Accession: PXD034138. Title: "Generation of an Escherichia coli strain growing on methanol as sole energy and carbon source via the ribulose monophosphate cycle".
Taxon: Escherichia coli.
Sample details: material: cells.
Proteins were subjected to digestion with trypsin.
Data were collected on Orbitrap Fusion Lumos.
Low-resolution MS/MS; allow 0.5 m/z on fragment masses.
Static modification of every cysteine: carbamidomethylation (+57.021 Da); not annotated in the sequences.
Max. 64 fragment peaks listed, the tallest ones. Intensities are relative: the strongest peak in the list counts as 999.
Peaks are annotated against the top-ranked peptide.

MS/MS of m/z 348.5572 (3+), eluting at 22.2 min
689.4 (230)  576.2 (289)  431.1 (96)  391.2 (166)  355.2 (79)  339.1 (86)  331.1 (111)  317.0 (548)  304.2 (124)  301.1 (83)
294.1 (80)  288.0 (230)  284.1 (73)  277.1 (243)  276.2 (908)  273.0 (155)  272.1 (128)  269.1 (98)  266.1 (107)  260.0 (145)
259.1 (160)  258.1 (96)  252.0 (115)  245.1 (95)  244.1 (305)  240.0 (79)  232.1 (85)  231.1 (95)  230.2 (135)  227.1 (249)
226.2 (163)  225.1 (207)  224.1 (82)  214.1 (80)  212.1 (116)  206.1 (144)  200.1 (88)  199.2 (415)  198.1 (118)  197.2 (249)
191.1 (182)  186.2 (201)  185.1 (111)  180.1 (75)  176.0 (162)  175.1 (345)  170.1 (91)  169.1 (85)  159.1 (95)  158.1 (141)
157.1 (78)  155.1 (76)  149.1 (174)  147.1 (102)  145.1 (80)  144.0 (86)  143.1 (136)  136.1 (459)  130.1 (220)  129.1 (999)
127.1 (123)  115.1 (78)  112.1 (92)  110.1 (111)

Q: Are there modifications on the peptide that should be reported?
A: No, nothing to report.

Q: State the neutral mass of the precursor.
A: 1042.650 Da = 3 × (m/z − 1.00728).

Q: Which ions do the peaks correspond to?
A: 175.1 = y1, 276.2 = y2, 391.2 = y3, 576.2 = y5, 689.4 = y6, 355.2 = b3, 157.1 = y1-H2O, 158.1 = y1-NH3, 259.1 = y2-NH3, 224.1 = b2-H2O, 225.1 = b2-NH3

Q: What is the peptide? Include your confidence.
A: KIIIGKDTR
Confidence in the match: confident